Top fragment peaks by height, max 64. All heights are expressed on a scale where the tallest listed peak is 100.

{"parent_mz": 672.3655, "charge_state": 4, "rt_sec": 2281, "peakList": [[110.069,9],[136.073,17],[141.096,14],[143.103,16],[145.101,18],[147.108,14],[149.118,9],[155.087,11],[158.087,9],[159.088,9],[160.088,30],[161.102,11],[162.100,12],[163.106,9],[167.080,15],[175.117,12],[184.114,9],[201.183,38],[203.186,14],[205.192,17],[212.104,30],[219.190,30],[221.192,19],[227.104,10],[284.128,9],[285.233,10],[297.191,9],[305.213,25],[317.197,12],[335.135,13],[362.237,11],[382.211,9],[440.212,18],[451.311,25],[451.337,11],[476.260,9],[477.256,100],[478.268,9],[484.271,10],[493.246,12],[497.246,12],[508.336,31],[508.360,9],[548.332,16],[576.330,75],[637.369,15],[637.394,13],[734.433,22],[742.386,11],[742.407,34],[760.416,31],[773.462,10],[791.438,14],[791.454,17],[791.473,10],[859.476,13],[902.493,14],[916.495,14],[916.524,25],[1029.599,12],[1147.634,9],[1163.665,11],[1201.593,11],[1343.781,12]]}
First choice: (+304.21)-GDVPSVGLEGPNIDLQGPEGK(+304.21)
Assignment confidence: 99%
Formula: C103[13C]14H192N30[15N]2O39
Theoretical neutral mass: 2685.4435 Da
Cleavages seen: 13 of 20
From protein: AHNAK nucleoprotein (Ahnak, E9Q616)
Location: 4990-5010
Labelled peaks:
305.213	tag ion
362.237	b1
382.211	internal-GPNI
440.212	internal-PNID
451.311	y1
477.256	b2
508.336	y2
548.332	a3
576.330	b3
637.394	y3
734.433	y4
742.407	b5-H2O
760.416	b5
791.454	y5
859.476	b6
902.493	y6-NH3
916.495	b7
1029.599	b8
1147.634	y8

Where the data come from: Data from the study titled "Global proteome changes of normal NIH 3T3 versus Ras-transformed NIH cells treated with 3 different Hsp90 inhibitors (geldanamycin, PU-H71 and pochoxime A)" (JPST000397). Source organism: Mus musculus. Sample details: material: cultured fibroblast cells; time: 24 h treatment; medium: DMEM with 10% fetal bovine serum; mixed in run: normal NIH-3T3 and Ras-transformed NIH-3T3 cells treated with vehicle (DMSO), geldanamycin, PU-H71 or pochoxime A. Digestion enzyme: trypsin. Spectrometer: TripleTOF 5600.